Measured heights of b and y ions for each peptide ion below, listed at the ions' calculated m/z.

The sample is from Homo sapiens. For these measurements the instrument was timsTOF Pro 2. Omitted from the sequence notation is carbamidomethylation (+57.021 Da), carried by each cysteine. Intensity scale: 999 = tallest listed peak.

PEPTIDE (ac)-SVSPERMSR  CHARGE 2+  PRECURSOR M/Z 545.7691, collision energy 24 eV
229.118; 161 "b2"
316.150; 101 "b3"
413.203; 215 "b4"
678.335; 93 "y5"
698.347; 110 "b6"
775.388; 304 "y6"
829.387; 95 "b7"
862.420; 999 "y7"

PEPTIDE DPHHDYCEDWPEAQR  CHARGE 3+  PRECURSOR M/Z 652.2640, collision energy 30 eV
300.659; 450 "y5++"
374.215; 205 "y3"
393.698; 552 "y6++"
487.205; 509 "b4"
503.257; 428 "y4"
527.688; 465 "b8++"
585.201; 456 "b9++"
595.748; 28 "y9++"
600.310; 999 "y5"
678.241; 534 "b10++"
765.295; 183 "b6"
786.389; 301 "y6"
871.852; 450 "y13++"
890.836; 537 "b14++"
901.416; 136 "y7"
1054.368; 273 "b8"
1169.395; 34 "b9"
1355.475; 183 "b10"

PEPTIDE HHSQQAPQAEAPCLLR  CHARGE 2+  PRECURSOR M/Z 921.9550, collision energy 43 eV
275.125; 999 "b2"
618.274; 693 "b5"
658.370; 442 "y5"
689.311; 469 "b6"
729.408; 571 "y6"
929.487; 482 "y8"
1114.502; 605 "b10"
1154.599; 156 "y10"
1225.636; 673 "y11"
1481.753; 415 "y13"
1568.785; 129 "y14"

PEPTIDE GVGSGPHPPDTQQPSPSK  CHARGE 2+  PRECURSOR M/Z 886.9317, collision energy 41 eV
331.198; 432 "y3"
515.282; 364 "y5"
592.284; 999 "b7"
872.447; 479 "y8"
1181.580; 169 "y11"
1258.581; 580 "b13"
1442.666; 560 "b15"

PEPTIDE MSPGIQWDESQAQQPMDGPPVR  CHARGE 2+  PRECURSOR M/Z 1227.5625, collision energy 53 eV
614.297; 999 "b6"
640.341; 78 "y6"
771.382; 851 "y7"
868.435; 739 "y8"
915.403; 374 "b8"
996.493; 356 "y9"
1131.478; 643 "b10"